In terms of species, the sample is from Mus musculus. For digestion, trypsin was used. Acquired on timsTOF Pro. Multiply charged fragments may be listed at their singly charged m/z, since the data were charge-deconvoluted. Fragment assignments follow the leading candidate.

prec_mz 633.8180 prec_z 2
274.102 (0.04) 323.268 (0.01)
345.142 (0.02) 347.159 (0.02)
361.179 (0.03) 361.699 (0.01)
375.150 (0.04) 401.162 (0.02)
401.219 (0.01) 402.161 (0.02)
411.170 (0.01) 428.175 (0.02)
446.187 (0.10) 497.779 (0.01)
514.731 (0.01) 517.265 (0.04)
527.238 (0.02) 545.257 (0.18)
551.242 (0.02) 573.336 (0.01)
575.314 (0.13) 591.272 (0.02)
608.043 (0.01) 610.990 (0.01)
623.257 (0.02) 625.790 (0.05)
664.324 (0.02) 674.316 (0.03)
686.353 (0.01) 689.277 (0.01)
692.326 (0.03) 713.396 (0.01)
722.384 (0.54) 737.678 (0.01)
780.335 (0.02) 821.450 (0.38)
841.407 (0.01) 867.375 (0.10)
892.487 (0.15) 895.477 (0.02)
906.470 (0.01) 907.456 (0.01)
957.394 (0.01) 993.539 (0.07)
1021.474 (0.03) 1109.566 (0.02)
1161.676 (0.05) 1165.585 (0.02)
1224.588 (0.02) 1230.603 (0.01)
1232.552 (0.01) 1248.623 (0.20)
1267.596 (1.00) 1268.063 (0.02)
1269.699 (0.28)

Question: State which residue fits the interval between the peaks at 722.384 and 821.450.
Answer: The interval measures 99.066 and matches valine (V), residue mass 99.068.

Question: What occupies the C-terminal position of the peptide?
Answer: Arginine (R)

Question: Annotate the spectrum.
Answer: b3 274.102, internal GDTA 345.142, y3 361.179, y5++ 361.699, b4 375.150, b5-H2O 428.175, b5 446.187, a6 517.265, b6-H2O 527.238, b6 545.257, y4 575.314, b7-H2O 674.316, b7 692.326, y5 722.384, y6 821.450, y7 892.487, b8 906.470, y8 993.539, b9 1021.474, y10 1165.585

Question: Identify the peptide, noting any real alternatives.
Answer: TGDTAVFK[hydroxyisobutyryl]DAR
Chance of being right: 0.90

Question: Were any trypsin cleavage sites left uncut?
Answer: There are none.

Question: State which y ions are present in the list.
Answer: y3, y4, y5, y6, y7, y8 and y10.